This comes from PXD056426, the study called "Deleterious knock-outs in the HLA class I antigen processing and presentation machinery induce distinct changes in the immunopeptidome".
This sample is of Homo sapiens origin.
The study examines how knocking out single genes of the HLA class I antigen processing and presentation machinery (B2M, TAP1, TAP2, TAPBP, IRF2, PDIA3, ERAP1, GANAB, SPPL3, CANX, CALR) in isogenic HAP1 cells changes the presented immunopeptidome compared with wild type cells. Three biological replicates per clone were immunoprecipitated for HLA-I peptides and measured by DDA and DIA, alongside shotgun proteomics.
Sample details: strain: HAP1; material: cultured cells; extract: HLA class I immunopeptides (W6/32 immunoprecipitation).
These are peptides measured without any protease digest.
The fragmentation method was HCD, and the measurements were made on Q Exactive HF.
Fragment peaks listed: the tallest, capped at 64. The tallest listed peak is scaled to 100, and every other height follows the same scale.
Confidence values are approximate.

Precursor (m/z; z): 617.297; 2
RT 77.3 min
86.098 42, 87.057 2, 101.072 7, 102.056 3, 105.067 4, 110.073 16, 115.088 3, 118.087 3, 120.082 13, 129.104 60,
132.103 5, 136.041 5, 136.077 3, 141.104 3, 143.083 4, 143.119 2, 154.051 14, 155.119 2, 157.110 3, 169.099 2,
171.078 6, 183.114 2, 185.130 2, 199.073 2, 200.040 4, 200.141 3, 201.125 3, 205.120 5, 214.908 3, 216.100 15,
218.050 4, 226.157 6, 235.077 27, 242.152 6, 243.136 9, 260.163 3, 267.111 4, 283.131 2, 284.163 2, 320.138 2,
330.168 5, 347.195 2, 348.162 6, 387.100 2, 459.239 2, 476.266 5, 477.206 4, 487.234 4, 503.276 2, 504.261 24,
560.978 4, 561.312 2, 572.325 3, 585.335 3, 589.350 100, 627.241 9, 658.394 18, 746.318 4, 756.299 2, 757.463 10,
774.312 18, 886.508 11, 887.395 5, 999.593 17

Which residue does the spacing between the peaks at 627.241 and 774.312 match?
They sit 147.071 apart, and that matches phenylalanine (F) (residue mass 147.068).

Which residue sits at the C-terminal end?
Leucine or isoleucine [L/I].

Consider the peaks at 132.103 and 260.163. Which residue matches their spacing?
The interval measures 128.060 and matches glutamine (Q), residue mass 128.059.

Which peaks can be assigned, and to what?
132.103 → y(1)
260.163 → y(2)
347.195 → y(3)
267.111 → b(2)
627.241 → b(6)
774.312 → b(7)
887.395 → b(8)
242.152 → y(2)-H2O
243.136 → y(2)-NH3
330.168 → y(3)-NH3
320.138 → b(3)-H2O
756.299 → b(7)-H2O
746.318 → a(7)
183.114 → internal IS-H2O
201.125 → internal IS
216.100 → internal SQ
86.098 → imm(L/I)
101.072 → imm(Q)
102.056 → imm(E)
110.073 → imm(H)
120.082 → imm(F)

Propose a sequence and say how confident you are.
HEASSDFISQL
Assignment confidence: 0.99
Next best: none close

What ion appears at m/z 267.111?
The signal at m/z 267.111 is annotated b(2): the first 2 residues (HE), charge 1+.

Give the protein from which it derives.
Trinucleotide repeat-containing gene 18 protein (TNRC18, O15417), residues 1602 to 1612.